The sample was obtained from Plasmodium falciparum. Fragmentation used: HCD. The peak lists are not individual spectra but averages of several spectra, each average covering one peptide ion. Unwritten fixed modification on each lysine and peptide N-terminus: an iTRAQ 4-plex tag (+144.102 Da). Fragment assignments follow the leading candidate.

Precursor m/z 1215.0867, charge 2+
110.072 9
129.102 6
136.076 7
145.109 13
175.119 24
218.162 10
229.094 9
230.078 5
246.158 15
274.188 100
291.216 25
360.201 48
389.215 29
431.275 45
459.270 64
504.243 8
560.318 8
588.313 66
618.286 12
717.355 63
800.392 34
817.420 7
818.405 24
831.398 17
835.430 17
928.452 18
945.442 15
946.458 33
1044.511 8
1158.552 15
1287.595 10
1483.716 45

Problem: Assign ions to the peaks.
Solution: 175.119: y1 +R; 274.188: y2 +V; 389.215: y3 +D; 504.243: y4 +D; 618.286: y5 +N; 831.398: y7 +NV; 945.442: y8 +N; 1044.511: y9 +V; 1158.552: y10 +N; 1287.595: y11 +E; 1483.716: y13 +PV; 246.158: b1 +T; 360.201: b2 +N; 459.270: b3 +V; 588.313: b4 +E; 717.355: b5 +E; 818.405: b6 +T; 946.458: b7 +Q; 800.392: b6-H2O; 928.452: b7-H2O; 218.162: a1; 431.275: a3; 560.318: a4; 229.094: NN internal; 230.078: ND internal; 145.109: cleaved tag

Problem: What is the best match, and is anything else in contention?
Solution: TNVEETQPVENVNNVNDDVR
Posterior probability: 0.98